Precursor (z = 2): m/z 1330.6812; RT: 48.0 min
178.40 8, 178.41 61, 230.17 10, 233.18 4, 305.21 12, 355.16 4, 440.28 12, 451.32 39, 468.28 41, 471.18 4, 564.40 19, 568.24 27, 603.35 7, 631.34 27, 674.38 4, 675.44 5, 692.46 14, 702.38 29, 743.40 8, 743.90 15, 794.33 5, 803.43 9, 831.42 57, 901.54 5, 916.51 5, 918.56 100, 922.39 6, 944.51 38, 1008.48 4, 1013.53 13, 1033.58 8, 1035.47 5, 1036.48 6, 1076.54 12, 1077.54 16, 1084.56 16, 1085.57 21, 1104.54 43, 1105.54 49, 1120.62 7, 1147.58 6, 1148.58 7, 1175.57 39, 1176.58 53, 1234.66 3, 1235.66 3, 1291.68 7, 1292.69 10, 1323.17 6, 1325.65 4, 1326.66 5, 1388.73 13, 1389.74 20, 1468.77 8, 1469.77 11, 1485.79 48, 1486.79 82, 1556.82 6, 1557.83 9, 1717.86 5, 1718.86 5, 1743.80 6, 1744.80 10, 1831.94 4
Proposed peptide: (tmtpro)-YYAELC(cam)APPGNSDPEQLK(tmtpro) (99%)
Modified residues: a TMTpro tag on the N-terminus, carbamidomethylation on C6 and a TMTpro tag on K18
Chemical formula: C106[13C]14H184N24[15N]4O37S
Theoretical neutral mass: 2659.3449 Da
Intensity explained: 82%
Cleavages seen: 16 of 17
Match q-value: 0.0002
Protein match: Phosphopentomutase (PGM2, Q96G03)
Taxon: Homo sapiens
Neutral mass: 2659.348 Da
Order not shown by the fragments: P14-E15
Peaks accounted for: 451.32 y1 | 564.40 y2 | 692.46 y3 | 918.56 y5 | 1033.58 y6 | 1120.62 y7 | 1234.66 y8 | 1291.68 y9 | 1388.73 y10 | 1485.79 y11 | 743.40 y11++ | 1556.82 y12 | 468.28 b1 | 631.34 b2 | 702.38 b3 | 831.42 b4 | 944.51 b5 | 1104.54 b6 | 1175.57 b7 | 675.44 y3-NH3 | 901.54 y5-NH3 | 1468.77 y11-NH3 | 440.28 a1 | 603.35 a2 | 674.38 a3 | 803.43 a4 | 916.51 a5 | 1076.54 a6 | 1147.58 a7 | 355.16 int(PEQ) | 471.18 int(PGNSD) | 568.24 int(PPGNSD) | 305.21 intact tag | 743.90 y11++ iso1 | 1077.54 a6 iso1 | 1105.54 b6 iso1 | 1148.58 a7 iso1 | 1176.58 b7 iso1 | 1235.66 y8 iso1 | 1292.69 y9 iso1 | 1389.74 y10 iso1 | 1469.77 y11-NH3 iso1 | 1486.79 y11 iso1 | 1557.83 y12 iso1

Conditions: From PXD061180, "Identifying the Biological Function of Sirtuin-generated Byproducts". Organism(s): Homo sapiens. Recorded for this sample: strain: HCT116; material: cell lysate; extract: soluble fraction after 48-58 °C heat gradient; multiplexed treatments: water control, O-acetyl-ADP-ribose, ADP-ribose, nicotinamide, NAD, AMP (1 mM each). Protease used: trypsin. Spectra from Orbitrap Fusion Lumos, fragmentation method HCD.